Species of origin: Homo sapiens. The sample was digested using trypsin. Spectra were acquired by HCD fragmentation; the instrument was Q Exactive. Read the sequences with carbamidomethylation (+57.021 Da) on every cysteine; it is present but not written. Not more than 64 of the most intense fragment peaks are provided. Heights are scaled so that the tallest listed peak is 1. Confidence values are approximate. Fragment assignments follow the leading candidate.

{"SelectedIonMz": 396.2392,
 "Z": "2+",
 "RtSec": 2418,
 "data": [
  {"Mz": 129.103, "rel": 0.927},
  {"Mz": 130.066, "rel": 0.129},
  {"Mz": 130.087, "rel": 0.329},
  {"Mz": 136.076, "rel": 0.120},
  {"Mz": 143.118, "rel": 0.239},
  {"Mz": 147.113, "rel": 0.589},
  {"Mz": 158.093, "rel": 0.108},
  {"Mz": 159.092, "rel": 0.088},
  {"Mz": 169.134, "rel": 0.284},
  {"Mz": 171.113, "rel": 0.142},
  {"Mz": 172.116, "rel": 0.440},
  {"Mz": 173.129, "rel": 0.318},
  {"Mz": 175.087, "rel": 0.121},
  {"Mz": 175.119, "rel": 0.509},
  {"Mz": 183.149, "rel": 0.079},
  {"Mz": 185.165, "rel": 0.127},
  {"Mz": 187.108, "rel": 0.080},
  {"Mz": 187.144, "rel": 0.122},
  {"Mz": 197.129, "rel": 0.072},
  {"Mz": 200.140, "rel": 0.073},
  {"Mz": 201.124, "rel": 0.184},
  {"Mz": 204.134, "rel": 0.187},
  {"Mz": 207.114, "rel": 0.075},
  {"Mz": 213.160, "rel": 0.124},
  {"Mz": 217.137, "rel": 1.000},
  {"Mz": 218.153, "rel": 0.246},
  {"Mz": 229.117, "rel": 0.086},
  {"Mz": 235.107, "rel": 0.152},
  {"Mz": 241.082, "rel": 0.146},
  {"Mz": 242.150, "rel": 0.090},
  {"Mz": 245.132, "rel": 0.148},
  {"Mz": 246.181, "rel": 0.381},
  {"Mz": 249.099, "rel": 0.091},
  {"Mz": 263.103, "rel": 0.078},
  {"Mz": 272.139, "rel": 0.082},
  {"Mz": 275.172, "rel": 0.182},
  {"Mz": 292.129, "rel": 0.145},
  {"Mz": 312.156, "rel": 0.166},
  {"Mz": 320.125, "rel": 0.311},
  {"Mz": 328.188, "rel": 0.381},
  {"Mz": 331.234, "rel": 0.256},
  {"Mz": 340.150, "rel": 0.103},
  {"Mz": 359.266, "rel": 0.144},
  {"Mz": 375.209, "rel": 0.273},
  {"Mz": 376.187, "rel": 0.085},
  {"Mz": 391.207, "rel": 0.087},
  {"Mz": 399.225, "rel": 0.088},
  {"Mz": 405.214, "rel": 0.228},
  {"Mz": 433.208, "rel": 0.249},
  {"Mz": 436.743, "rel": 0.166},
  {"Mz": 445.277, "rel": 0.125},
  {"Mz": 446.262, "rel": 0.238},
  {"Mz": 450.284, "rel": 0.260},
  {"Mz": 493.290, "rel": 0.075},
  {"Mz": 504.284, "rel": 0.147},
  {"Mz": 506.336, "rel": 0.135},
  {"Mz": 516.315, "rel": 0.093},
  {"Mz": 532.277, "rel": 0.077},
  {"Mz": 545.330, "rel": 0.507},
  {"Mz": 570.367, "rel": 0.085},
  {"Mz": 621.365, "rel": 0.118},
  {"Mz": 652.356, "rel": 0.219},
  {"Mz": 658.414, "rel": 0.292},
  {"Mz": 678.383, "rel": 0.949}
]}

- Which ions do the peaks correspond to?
  * 147.113 = y1
* 246.181 = y2
* 359.266 = y3
* 506.336 = y4
* 621.365 = y5
* 678.383 = y6
* 171.113 = b2
* 433.208 = b4
* 129.103 = y1-H2O
* 130.087 = y1-NH3
* 143.118 = a2
* 405.214 = a4
* 320.125 = internal GN[Deamidated]F
* 376.187 = internal N[Deamidated]FI

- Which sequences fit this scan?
  IGN[Deamidated]FIVK
P(correct): 99%